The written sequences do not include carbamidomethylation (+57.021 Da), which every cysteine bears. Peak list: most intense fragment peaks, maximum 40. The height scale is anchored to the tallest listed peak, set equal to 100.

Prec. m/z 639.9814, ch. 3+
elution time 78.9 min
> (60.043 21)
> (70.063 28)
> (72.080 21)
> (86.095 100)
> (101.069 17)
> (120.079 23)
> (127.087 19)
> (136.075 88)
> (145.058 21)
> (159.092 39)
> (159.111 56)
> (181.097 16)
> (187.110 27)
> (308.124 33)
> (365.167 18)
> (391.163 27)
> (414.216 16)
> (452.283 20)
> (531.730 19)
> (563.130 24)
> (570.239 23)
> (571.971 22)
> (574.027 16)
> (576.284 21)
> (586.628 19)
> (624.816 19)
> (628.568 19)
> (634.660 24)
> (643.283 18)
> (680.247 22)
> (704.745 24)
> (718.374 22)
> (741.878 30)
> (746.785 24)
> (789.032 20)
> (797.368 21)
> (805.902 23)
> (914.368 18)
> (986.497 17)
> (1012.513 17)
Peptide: SGYQDELLWGASWIHR, less likely
Measured neutral mass: 1916.922 Da
Peak identities:
> (60.043 21) (imm(S))
> (70.063 28) (?)
> (72.080 21) (?)
> (86.095 100) (imm(L/I))
> (101.069 17) (imm(Q))
> (120.079 23) (?)
> (127.087 19) (?)
> (136.075 88) (imm(Y))
> (145.058 21) (b2)
> (159.092 39) (imm(W))
> (159.111 56) (?)
> (181.097 16) (?)
> (187.110 27) (?)
> (308.124 33) (b3)
> (365.167 18) (?)
> (391.163 27) (?)
> (414.216 16) (?)
> (452.283 20) (?)
> (531.730 19) (?)
> (563.130 24) (?)
> (570.239 23) (?)
> (571.971 22) (?)
> (574.027 16) (?)
> (576.284 21) (?)
> (586.628 19) (?)
> (624.816 19) (?)
> (628.568 19) (?)
> (634.660 24) (?)
> (643.283 18) (?)
> (680.247 22) (b6)
> (704.745 24) (?)
> (718.374 22) (?)
> (741.878 30) (y12^2)
> (746.785 24) (?)
> (789.032 20) (?)
> (797.368 21) (?)
> (805.902 23) (y13^2)
> (914.368 18) (?)
> (986.497 17) (?)
> (1012.513 17) (y8)

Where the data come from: The sample analysed here came from Morus alba. The sample: material: suspension culture cells; extract: total protein, phenol extraction, tryptic digest. Protease: trypsin. Recorded with CID fragmentation (instrument: 6550 iFunnel Q-TOF LC/MS).